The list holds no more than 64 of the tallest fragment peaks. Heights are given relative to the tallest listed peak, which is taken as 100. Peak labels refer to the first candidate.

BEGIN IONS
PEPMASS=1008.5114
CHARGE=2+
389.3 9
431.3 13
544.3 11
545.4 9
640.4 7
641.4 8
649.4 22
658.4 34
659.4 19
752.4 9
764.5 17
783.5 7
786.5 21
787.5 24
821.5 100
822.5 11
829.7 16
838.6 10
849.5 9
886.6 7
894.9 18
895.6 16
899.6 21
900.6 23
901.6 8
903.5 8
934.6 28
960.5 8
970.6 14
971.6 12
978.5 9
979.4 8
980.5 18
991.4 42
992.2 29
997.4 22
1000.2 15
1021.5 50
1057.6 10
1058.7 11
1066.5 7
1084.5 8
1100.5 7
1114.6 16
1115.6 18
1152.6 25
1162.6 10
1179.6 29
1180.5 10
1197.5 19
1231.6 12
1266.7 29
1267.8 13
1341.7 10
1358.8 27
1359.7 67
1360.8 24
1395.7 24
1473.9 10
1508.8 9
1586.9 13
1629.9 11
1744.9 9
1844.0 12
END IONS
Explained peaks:
| m/z | ion |
|---|---|
| 431.3 | y3 +QQR |
| 786.5 | y6 +QNL |
| 899.6 | y7 +L |
| 970.6 | y8 +A |
| 1057.6 | y9 +S |
| 1114.6 | y10 +G |
| 1100.5 | b11-NH3 |
| 544.3 | b5 or y4 |
| 658.4 | y5 or b6 |
| 1341.7 | b13-NH3 or y12-NH3 |
| 1358.8 | y12 or b13 |
Peptide: DIIDSNPFGSALQNLQQR
Chance of being right: 0.99
Modified residues: none
Calculated mass: 2015.0072 Da
Precursor mass error: +0.5 ppm
Intensity explained: 16%
Backbone bonds with an ion: 6 of 17
Observed mass: 2015.008 Da
Residues whose order the peaks leave open: D1-F8, Q13-L15, Q16-R18

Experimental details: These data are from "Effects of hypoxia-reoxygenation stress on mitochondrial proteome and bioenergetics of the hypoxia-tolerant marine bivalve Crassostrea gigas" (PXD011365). The biological material was derived from Magallana gigas. Sample conditions: material: gill mitochondria; extract: phosphoprotein-enriched mitochondrial proteins. Cleaved with trypsin. Fragment m/z values are accurate only to about 0.5.